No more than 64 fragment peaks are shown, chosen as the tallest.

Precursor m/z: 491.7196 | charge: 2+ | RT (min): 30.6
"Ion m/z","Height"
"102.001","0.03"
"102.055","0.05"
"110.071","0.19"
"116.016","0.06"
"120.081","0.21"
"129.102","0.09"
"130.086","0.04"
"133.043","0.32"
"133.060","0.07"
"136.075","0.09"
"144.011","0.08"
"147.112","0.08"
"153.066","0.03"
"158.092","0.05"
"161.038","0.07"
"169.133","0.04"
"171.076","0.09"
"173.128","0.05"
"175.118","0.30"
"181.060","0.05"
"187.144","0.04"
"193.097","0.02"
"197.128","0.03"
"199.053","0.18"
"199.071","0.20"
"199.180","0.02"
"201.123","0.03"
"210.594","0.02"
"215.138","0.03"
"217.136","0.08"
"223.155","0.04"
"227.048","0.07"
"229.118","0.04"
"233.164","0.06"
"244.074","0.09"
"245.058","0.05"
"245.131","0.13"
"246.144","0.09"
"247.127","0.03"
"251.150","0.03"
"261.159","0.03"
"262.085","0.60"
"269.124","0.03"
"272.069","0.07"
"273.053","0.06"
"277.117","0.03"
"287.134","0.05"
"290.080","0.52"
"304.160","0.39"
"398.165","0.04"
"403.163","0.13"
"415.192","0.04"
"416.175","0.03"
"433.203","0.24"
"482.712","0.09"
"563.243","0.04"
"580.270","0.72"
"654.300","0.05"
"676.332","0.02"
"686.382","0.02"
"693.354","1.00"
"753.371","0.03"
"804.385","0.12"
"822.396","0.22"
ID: C(+57.02)ELFEER
ID confidence: 99%
Runners-up: none
PTMs: carbamidomethylation on C1
Molecular formula: C41H63N11O15S
Mass error: +2.1 ppm
Explained intensity: 68%
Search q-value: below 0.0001
Protein match: T-complex protein 1 subunit eta (LOC116302200, A0A6P8IK41)
Observed mass: 981.425 Da
Labelled peaks: 102.055 = imm E, 120.081 = imm F, 133.043 = a(1), 158.092 = y(1)-17, 175.118 = y(1), 233.164 = int LF-28, 261.159 = int LF, 262.085 = a(2), 272.069 = b(2)-18, 277.117 = int FE, 287.134 = y(2)-17, 290.080 = b(2), 304.160 = y(2), 403.163 = b(3), 415.192 = y(3)-18, 416.175 = y(3)-17, 433.203 = y(3), 482.712 = parent-18(2+), 563.243 = y(4)-17, 580.270 = y(4), 676.332 = y(5)-17, 693.354 = y(5), 804.385 = y(6)-18, 822.396 = y(6)

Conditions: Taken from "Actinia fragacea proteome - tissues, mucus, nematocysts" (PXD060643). The sample was taken from Actinia fragacea. Sample conditions: material: nematocysts; extract: SDT buffer protein extract, trypsin digest. The protein sample was treated with trypsin for digestion. Spectra from Q Exactive HF.